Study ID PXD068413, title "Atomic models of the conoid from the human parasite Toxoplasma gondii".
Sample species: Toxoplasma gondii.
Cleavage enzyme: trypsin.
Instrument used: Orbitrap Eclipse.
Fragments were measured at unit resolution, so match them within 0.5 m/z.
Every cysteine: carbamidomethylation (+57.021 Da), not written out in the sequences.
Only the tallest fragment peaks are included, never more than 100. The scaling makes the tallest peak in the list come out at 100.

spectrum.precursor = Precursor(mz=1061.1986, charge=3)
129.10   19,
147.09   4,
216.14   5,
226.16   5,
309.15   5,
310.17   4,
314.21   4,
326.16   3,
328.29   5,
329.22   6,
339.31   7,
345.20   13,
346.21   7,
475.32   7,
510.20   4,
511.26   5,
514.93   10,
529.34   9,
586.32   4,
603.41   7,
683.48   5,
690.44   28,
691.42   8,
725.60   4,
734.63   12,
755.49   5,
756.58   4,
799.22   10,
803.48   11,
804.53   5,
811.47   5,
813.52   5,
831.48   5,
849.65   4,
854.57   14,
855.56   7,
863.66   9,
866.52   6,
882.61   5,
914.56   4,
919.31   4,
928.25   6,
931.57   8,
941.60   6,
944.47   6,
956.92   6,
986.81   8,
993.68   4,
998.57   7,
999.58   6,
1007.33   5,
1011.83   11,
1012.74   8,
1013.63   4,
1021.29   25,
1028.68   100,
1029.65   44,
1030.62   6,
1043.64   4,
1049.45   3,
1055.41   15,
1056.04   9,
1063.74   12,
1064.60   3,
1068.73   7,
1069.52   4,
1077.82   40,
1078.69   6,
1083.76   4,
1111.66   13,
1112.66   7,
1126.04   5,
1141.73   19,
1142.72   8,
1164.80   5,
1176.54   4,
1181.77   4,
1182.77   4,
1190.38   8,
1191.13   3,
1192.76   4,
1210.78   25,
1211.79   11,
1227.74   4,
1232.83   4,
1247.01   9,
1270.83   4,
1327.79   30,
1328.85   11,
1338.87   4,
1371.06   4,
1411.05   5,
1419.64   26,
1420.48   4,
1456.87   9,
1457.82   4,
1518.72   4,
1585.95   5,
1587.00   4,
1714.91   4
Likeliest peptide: KSEPSPEVSGLVKEEEEGELPQISQEQAK
Assignment confidence: 99%
Formula: C135H221N35O53; Monoisotopic mass: 3180.5674 Da; Precursor error: +2.1 ppm; Share of listed intensity explained: 72%; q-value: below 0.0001; From protein: Uncharacterized protein (TGME49_225690, S8G5U5); Taxon: Toxoplasma gondii; Order not shown by the fragments: K1-S2, P4-S5, P6-E7, E26-K29
Annotation:
mz,ion
129.10,y1-H2O
216.14,b2
329.22,y3-NH3
345.20,b3
475.32,y4
514.93,y9^2
529.34,b5
603.41,y5
690.44,y6
691.42,y6 13C
734.63,b14^2
755.49,b7
799.22,b15^2
803.48,y7
804.53,y7 13C
854.57,b8 or b16-H2O^2
863.66,b16^2
928.25,b17^2
931.57,y8
941.60,b9
986.81,y17^2
998.57,b10
999.58,b10 13C
1021.29,b19^2
1028.68,y9
1029.65,y9 13C
1055.41,parent-H2O^3
1077.82,b20^2
1111.66,b11
1112.66,b11 13C
1141.73,y10
1142.72,y10 13C
1164.80,y21^2
1182.77,a12
1190.38,b22^2
1192.76,b12-H2O
1210.78,b12
1211.79,b12 13C
1247.01,b23^2
1270.83,y11
1327.79,y12
1328.85,y12 13C
1338.87,b13
1419.64,y26^2
1456.87,y13
1457.82,y13 13C
1585.95,y14
1587.00,y14 13C
1714.91,y15